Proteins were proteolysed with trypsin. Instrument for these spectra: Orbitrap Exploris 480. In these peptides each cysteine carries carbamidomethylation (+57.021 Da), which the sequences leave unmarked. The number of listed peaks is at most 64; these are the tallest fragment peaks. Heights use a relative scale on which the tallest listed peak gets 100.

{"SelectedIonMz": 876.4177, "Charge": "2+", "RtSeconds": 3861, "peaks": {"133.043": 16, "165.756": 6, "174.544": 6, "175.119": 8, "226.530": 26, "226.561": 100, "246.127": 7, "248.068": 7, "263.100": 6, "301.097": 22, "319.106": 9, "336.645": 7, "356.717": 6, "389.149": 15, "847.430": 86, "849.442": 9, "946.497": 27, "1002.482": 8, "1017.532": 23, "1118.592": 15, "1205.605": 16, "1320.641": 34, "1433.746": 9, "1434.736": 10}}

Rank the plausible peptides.
* ASCIDSTAVPEEVFAR (high, 99%)

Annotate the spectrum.
y1 175.119
y7 847.430
y8 946.497
y9 1017.532
y10 1118.592
y11 1205.605
y12 1320.641
b3 319.106
b3-H2O 301.097
internal SC 248.068
internal CID 389.149
C(cam) immonium 133.043

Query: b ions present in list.
b3.

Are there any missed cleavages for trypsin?
Missed sites: 0.

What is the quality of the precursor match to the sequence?
Expected m/z 876.4171; deviation +0.7 ppm.